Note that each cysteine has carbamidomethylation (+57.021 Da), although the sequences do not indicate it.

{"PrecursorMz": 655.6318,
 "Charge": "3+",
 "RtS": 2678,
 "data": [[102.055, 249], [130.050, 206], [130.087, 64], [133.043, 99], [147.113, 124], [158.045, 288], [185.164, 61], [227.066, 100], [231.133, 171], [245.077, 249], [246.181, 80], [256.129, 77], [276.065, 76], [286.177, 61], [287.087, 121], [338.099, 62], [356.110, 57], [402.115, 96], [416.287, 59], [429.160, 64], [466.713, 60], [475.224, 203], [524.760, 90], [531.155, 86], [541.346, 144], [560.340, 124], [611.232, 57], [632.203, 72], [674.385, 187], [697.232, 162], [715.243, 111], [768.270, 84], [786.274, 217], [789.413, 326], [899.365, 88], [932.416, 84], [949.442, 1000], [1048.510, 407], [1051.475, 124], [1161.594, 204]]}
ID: (ac)-DEDETTALVCDNGSGLVK
Estimated confidence: 99%
Alternative assignments: none found
Modifications: acetylation on the N-terminus
Theoretical neutral mass: 1963.8681 Da
Source protein: Actin, alpha skeletal muscle (ACTA1, P68133)
Location: 3-20
Neutral mass: 1963.874 Da
Order taken from the database: T6-A7, G13-S14, G15-L16
Peak annotations:
102.06: imm. E
130.05: a1
130.09: y1-NH3
133.04: imm. C(cam)
147.11: y1
158.05: b1
227.07: internal ED-H2O
245.08: internal ED
246.18: y2
276.07: internal CD
286.18: internal TAL
287.09: b2
402.12: b3
416.29: y4
466.71: y9-NH3++
475.22: y9++
524.76: y10++
531.16: b4
560.34: y6
632.20: b5
674.39: y7
715.24: b6-H2O
786.27: b7-H2O
789.41: y8
899.37: b8-H2O
932.42: y9-NH3
949.44: y9
1048.51: y10
1161.59: y11

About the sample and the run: Sample species: Homo sapiens. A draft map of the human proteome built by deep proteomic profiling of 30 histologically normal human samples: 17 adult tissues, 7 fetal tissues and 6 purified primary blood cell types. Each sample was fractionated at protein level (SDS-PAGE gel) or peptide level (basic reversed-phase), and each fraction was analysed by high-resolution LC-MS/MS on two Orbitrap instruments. Sample conditions: clinical group: histologically normal; time: adult; material: esophagus; extract: basic reversed-phase peptide fractionation; method: basic reversed-phase fractionation, LTQ Orbitrap Velos; fraction: 11. Fragmentation: HCD.